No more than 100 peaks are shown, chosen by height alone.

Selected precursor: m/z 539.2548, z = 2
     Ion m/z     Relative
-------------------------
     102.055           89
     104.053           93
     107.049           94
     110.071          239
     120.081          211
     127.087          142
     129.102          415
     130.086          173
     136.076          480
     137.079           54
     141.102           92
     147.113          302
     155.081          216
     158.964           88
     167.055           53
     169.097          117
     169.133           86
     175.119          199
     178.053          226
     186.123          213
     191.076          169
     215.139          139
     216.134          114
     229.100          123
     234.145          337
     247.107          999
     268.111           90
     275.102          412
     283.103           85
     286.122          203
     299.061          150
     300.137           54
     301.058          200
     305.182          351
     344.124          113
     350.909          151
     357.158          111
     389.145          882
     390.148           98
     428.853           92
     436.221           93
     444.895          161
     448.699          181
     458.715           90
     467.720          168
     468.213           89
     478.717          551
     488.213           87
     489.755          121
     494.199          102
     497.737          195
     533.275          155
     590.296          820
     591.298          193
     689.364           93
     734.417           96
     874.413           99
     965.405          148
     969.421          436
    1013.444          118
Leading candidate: (pyro)-QYNVGPMASK (high)
Chemical formula: C47H72N12O15S
Monoisotopic mass: 1076.4961 Da
Error: -1.0 ppm
Share of listed intensity explained: 56%
Bonds covered: 8 of 9
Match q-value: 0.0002
From protein: Fibronectin (Fn1, P04937)
Position in protein: 1040-1049
Precursor neutral mass: 1076.495 Da
Residues whose order the peaks leave open: Q1-Y2
Fragment annotation: y_1 (147.11) | y_2 (234.15) | y_3 (305.18) | y_4 (436.22) | y_5 (533.28) | y_6 (590.30) | y_7 (689.36) | b_2 (275.10) | b_3 (389.15) | b_4 (488.21) | y_1-H2O (129.10) | y_1-NH3 (130.09) | y_2-H2O (216.13) | a_2 (247.11) | internal GP-CO (127.09) | internal GP (155.08) | internal PM (229.10) | internal GPM (286.12) | internal PMA (300.14) | internal GPMA (357.16) | Imm-M (104.05) | Imm-Y (136.08) | Imm-Y+i (137.08) | b_3+i (390.15) | y_6+i (591.30)

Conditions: Organism(s): Rattus norvegicus. The sample: method: nanoLC-MS/MS, data-dependent acquisition, label-free. Peptides were generated by digestion with trypsin.